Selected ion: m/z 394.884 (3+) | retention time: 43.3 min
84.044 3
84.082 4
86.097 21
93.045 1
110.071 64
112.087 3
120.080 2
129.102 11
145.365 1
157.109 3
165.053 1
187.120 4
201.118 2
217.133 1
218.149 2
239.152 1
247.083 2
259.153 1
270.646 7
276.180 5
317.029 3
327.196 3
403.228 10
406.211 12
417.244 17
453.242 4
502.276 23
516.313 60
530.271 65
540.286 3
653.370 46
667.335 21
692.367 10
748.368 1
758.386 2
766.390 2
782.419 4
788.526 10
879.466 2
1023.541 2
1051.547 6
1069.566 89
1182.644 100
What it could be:
1. RFPEHVREI (near certain, 99%)
Elemental formula: C53H83N17O14 | Monoisotopic mass: 1181.6305 Da | Explained intensity: 55% | Bond coverage: 6 of 8 | Protein match: Serine/threonine-protein kinase ATR (ATR, Q13535) | Protein positions: 1445-1453 | Species: Homo sapiens | Precursor neutral mass: 1181.630 Da | Residues the ladder does not order: R1-F2, R7-E8
Identified fragments: 84.044 Imm-E-H2O, 86.097 Imm-L/I, 110.071 Imm-H, 112.087 Imm-R-NH3, 120.080 Imm-F, 201.118 b3²⁺, 276.180 a2, 417.244 y3, 453.242 b7-NH3²⁺, 502.276 a4, 516.313 y4, 530.271 b4, 653.370 y5, 667.335 b5, 748.368 internal PEHVRE, 766.390 b6, 782.419 y6, 879.466 y7, 1023.541 a8, 1051.547 b8

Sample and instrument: Derived from Homo sapiens. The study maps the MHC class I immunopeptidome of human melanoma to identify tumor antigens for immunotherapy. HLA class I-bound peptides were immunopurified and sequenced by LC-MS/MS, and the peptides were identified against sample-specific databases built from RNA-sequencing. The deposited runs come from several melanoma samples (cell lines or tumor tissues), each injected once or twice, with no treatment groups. Sample conditions: extract: MHC class I immunoprecipitated peptides. The peptides went into the measurement without being digested by a protease. Acquired on orbitrap.